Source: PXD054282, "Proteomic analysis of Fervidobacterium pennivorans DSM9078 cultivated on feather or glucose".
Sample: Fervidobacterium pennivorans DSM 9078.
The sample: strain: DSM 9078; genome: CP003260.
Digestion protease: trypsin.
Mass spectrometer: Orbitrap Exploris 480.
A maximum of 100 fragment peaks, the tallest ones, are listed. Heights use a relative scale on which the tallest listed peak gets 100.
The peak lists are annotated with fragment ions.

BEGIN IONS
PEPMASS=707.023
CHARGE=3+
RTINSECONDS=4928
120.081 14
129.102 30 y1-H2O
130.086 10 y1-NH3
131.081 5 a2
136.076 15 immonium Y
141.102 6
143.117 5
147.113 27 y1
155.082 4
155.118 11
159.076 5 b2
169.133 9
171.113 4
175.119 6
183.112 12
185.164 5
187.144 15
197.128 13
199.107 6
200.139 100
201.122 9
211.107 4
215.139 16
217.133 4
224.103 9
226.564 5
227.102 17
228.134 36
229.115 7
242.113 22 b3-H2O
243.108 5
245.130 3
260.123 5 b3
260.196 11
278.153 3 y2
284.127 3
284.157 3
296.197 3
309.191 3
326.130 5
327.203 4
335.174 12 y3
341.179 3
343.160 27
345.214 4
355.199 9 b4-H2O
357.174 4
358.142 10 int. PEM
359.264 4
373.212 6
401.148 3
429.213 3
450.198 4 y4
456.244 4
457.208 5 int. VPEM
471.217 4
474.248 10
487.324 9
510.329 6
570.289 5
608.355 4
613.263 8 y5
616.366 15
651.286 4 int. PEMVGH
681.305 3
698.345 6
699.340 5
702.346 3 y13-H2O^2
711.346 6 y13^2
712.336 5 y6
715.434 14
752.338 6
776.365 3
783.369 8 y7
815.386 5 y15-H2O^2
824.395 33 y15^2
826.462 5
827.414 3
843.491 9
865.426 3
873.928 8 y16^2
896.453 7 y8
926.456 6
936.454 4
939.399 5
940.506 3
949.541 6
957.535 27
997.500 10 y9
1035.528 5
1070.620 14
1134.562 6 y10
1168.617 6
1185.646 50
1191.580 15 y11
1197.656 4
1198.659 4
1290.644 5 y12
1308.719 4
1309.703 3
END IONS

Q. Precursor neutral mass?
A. The value is 2118.047 Da, the product of (m/z − 1.00728) and 3.

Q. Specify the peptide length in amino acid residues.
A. A total of 20 residues.

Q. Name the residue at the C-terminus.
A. That is lysine (K).

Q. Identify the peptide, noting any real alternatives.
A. ASTIVPEMVGHTIAVYN(deam)GMK, probability 0.99

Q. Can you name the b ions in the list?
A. b2 and b3.